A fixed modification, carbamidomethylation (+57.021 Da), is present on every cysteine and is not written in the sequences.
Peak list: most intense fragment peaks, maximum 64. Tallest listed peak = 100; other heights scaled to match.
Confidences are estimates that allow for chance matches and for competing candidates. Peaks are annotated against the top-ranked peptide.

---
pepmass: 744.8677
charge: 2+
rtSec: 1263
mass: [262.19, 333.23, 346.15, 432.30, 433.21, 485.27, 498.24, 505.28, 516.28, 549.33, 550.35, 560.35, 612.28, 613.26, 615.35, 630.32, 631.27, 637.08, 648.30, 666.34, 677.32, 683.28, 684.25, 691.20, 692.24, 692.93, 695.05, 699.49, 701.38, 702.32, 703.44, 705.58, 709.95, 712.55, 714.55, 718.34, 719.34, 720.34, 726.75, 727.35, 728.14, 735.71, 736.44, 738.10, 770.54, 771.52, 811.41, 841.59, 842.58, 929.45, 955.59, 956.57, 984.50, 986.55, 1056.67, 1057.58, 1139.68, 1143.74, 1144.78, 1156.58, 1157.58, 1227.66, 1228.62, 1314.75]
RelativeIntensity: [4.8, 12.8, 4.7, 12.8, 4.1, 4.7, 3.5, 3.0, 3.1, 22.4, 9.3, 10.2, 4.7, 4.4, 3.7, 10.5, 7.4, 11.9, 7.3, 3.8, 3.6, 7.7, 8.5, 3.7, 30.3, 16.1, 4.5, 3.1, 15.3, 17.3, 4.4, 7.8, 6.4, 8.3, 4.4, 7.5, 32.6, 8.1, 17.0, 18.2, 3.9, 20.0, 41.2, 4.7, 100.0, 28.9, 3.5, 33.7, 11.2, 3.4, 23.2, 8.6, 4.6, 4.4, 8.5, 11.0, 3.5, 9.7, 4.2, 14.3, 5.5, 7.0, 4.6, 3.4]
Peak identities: y2 +SR 262.19, y3 +A 333.23, y4 +V 432.30, y5 +Q 560.35, y7 +PI 770.54, y8 +A 841.59, y9 +N 955.59, y10 +T 1056.67, y11 +S 1143.74, y12²⁺ +E 637.08, b3 +SEE 346.15, b4 +S 433.21, b6 +TN 648.30, b7 +A 719.34, b9 +PI 929.45, b10 +Q 1057.58, b11 +V 1156.58, b12 +A 1227.66, b13 +S 1314.75, b5-H2O 516.28, b6-H2O 630.32, b7-NH3 702.32, b11-NH3 1139.68, y13²⁺ or b7-H2O 701.38, precursor-H2O²⁺ 735.71, b7-NH3 M+1 703.44, b7 M+1 720.34, y7 M+1 771.52, y8 M+1 842.58, y9 M+1 956.57, y11 M+1 1144.78, b11 M+1 1157.58, b12 M+1 1228.62
Matches: {"SEESTNAPIQVASR": "99%"}
Modified residues: none
Precursor mass error: -0.5 ppm
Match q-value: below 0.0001
Residues whose order the peaks leave open: S1-E2, P8-I9

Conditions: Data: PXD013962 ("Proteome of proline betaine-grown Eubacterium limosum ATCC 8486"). This sample is of Eubacterium limosum origin. Recorded for this sample: strain: ATCC 8486; material: cells; medium: defined medium with 50 mM proline betaine; treatment: growth substrate proline betaine. The peptides come from proteins digested with trypsin. Instrument: Orbitrap Fusion. Expect fragment mass errors of up to 0.5 m/z.